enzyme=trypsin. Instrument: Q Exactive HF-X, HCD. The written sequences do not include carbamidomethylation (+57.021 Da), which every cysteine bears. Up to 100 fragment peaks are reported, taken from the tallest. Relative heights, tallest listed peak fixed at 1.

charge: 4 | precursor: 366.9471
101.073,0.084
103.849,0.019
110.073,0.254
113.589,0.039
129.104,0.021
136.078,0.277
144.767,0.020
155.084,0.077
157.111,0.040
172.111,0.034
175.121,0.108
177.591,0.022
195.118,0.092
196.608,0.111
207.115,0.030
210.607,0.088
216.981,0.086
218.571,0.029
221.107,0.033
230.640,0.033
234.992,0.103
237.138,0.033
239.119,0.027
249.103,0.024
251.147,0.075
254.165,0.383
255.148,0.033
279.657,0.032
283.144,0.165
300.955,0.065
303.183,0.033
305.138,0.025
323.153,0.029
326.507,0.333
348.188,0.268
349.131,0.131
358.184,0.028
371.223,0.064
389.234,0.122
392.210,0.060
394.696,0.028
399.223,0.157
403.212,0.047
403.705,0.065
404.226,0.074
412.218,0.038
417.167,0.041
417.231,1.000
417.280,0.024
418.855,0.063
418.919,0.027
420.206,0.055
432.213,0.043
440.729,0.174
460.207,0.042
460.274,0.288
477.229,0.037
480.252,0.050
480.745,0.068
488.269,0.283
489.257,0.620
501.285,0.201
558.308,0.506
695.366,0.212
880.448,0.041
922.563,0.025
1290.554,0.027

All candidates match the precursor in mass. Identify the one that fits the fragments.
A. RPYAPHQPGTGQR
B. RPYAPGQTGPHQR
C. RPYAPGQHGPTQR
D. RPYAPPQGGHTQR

Option: C; peptide: RPYAPGQHGPTQR. Matched b and y fragment ions: 9 for A, 12 for B, 16 for C and 10 for D.

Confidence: 99%
Labelled peaks:
101.073  imm. Q
110.073  imm. H
136.078  imm. Y
155.084  PG internal
157.111  y1-H2O
175.121  y1
237.138  b2-NH3
251.147  y4²⁺
254.165  b2
279.657  y5²⁺
283.144  PGQ internal
303.183  y2
323.153  GQH internal
326.507  y9³⁺
348.188  y6²⁺
389.234  a3
399.223  b3-H2O
403.212  y7-H2O²⁺
403.705  y7-NH3²⁺
412.218  y7²⁺
417.231  b3
420.206  PGQH internal
432.213  y8-NH3²⁺
440.729  y8²⁺
460.274  a4
477.229  PGQHG internal
480.252  y9-H2O²⁺
480.745  y9-NH3²⁺
488.269  b4
489.257  y9²⁺
501.285  y4
558.308  y5
695.366  y6
880.448  y8